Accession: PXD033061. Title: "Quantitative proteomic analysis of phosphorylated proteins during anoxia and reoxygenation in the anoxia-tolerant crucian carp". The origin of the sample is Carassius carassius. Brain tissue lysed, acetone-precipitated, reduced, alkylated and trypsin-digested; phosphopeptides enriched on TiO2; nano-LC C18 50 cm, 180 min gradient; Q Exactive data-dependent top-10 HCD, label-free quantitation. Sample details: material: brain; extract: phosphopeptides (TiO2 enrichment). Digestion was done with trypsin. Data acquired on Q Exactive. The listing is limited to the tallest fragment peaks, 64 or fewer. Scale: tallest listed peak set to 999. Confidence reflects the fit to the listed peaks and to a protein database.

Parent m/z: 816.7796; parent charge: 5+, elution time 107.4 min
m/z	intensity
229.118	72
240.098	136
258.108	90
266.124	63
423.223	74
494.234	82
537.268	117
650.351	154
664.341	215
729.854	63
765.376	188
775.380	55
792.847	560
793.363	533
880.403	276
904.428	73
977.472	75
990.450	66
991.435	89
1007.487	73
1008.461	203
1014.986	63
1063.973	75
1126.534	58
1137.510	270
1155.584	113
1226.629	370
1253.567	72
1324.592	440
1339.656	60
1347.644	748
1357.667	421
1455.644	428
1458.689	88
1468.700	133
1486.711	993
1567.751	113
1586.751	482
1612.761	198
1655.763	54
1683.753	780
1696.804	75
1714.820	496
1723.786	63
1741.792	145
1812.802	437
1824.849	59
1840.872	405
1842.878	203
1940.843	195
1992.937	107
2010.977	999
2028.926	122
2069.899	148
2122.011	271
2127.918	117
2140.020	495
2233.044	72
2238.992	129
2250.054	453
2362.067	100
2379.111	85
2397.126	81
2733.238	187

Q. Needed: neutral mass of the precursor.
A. (m/z − 1.00728) × 5 = 4078.862 Da.

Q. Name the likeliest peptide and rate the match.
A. AGS(ph)LHKHELAEAMEVEQEGLVEHQPLEQDDLNFEK
Probability correct: 0.99

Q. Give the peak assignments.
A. {"229.118": "internal-EV", "240.098": "internal-EQ-H2O", "258.108": "internal-EQ", "266.124": "internal-HQ", "423.223": "y3", "494.234": "internal-VEHQ", "537.268": "y4", "650.351": "y5", "765.376": "y6", "792.847": "b14++", "880.403": "y7", "977.472": "y16++", "990.450": "y8-H2O", "991.435": "y8-NH3", "1008.461": "y8", "1014.986": "b19-H3PO4++", "1063.973": "b19++", "1137.510": "y9", "1155.584": "b11-H3PO4", "1226.629": "b12-H3PO4", "1253.567": "b11", "1324.592": "b12", "1347.644": "y11", "1357.667": "b13-H3PO4", "1455.644": "b13", "1458.689": "y12-NH3", "1486.711": "b14-H3PO4", "1612.761": "y13", "1655.763": "a15", "1683.753": "b15", "1714.820": "b16-H3PO4", "1723.786": "y14-H2O", "1741.792": "y14", "1812.802": "b16", "1840.872": "y15", "1842.878": "b17-H3PO4", "1940.843": "b17", "2010.977": "y17", "2028.926": "b19-H3PO4", "2069.899": "b18", "2122.011": "y18-H2O", "2140.020": "y18", "2250.054": "y19-H2O", "2379.111": "y20-H2O", "2397.126": "y20", "2733.238": "b24"}

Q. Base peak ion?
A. Ion y17 is the peak at m/z 2010.977: the last 17 residues (GLVEHQPLEQDDLNFEK), charge 1+.